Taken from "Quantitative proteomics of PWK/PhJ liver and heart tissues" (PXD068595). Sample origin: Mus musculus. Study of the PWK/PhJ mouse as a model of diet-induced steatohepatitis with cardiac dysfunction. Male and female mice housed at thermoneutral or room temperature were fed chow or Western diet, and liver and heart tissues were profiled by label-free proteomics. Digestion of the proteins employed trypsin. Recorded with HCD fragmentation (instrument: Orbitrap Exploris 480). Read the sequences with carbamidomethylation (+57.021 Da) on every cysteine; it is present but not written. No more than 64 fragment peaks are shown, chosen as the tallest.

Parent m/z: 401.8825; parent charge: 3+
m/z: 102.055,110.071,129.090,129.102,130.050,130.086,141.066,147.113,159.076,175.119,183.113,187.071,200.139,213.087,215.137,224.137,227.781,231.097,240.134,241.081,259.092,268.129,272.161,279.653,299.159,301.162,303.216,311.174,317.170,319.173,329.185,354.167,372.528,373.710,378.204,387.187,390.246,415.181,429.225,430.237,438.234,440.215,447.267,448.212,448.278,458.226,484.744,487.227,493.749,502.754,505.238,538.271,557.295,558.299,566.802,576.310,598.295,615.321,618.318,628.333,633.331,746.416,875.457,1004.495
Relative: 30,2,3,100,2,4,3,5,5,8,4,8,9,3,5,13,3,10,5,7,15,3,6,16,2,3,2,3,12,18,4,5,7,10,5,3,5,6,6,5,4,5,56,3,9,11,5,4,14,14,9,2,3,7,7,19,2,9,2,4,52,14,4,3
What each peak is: imm. E = 102.06, y_1-H2O = 129.10, y_1-NH3 = 130.09, y_1 = 147.11, int(GE-CO) = 159.08, b_2-NH3 = 183.11, int(GE) = 187.07, b_2 = 200.14, y_4^2+ = 224.14, int(EE-CO) = 231.10, int(EE-H2O) = 241.08, int(EE) = 259.09, y_5-H2O^2+ = 279.65, int(GSR) = 301.16, y_2 = 303.22, b_3-H2O = 311.17, y_6^2+ = 317.17, b_3 = 329.19, y_7^2+ = 373.71, y_10^3+ = 378.20, int(KEE) = 387.19, y_3 = 390.25, y_8-H2O^2+ = 429.23, y_4-NH3 = 430.24, y_8^2+ = 438.23, b_4-H2O = 440.22, y_4 = 447.27, b_4 = 458.23, y_9-H2O^2+ = 493.75, y_9^2+ = 502.75, y_5-H2O = 558.30, y_10^2+ = 566.80, y_5 = 576.31, y_6-H2O = 615.32, b_6 = 628.33, y_6 = 633.33, y_7 = 746.42, y_8 = 875.46, y_9 = 1004.50
Proposed peptide: AKEELGEGSRK [0.99]
Modifications: none
Calculated mass: 1202.6255 Da
Precursor mass error: +0.1 ppm
Protein match: Trimeric intracellular cation channel type A (Tmem38a, Q3TMP8)
Species: Mus musculus
Measured neutral mass: 1202.626 Da
Order taken from the database: none